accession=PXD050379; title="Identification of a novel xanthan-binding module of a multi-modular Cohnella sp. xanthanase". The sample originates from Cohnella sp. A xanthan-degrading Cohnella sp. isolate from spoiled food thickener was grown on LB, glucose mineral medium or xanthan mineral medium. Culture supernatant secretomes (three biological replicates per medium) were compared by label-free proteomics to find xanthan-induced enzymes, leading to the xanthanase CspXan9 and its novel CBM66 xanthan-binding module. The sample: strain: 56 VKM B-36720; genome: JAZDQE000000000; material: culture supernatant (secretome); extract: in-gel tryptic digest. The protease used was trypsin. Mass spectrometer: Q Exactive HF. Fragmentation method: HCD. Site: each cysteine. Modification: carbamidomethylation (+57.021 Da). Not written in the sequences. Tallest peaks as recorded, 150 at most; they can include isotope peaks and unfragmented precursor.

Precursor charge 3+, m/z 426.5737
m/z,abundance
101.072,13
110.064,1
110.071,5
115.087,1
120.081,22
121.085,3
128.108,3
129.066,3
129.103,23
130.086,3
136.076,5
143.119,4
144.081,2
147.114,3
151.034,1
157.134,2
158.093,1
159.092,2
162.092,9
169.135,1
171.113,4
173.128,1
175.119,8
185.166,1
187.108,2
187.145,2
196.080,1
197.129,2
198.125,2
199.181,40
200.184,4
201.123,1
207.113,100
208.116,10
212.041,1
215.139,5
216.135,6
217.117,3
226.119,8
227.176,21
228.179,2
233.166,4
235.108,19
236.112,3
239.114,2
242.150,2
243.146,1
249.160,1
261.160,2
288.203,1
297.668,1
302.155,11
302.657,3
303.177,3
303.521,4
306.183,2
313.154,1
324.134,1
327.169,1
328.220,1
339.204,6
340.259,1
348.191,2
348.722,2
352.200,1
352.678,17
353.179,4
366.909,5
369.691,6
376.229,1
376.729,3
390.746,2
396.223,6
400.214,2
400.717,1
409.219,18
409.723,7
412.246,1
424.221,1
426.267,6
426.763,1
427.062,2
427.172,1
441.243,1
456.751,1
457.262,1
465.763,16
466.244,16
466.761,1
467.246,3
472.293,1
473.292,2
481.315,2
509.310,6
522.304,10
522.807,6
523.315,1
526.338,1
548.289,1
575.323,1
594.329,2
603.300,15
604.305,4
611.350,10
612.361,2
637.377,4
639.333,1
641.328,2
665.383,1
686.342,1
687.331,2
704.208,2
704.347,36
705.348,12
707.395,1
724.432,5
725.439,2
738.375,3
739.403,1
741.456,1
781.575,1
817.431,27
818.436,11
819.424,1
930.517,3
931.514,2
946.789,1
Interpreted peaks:
175.119 y1
303.177 y2
466.244 y3
603.300 y4
302.155 y4(2+)
704.347 y5
352.678 y5(2+)
817.431 y6
409.219 y6(2+)
930.517 y7
465.763 y7(2+)
522.304 y8(2+)
235.108 b2
348.191 b3
158.093 y1-NH3
686.342 y5-H2O
400.214 y6-H2O(2+)
207.113 a2
187.145 int IT-CO
197.129 int IT-H2O
199.181 int LI-CO
215.139 int IT
227.176 int LI
233.166 int FL-CO
239.114 int TH
261.160 int FL
340.259 int LII
352.200 int ITH
101.072 imm(Q)
110.071 imm(H)
120.081 imm(F)
136.076 imm(Y)
121.085 imm(F) M+1
200.184 int LI-CO M+1
208.116 a2 M+1
228.179 int LI M+1
236.112 b2 M+1
302.657 y4(2+) M+1
353.179 y5(2+) M+1
400.717 y6-H2O(2+) M+1
409.723 y6(2+) M+1
467.246 y3 M+1
522.807 y8(2+) M+1
604.305 y4 M+1
705.348 y5 M+1
818.436 y6 M+1
931.514 y7 M+1
Possible peptides:
- SFLIITHYQR | 0.99
Modified residues: none
Chemical formula: C60H92N16O15
Calculated mass: 1276.6928 Da
Precursor mass error: +5.1 ppm
Explained intensity: 70%
Cleavages seen: 8 of 9
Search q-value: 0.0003
Precursor neutral mass: 1276.699 Da
Order taken from the database: S1-F2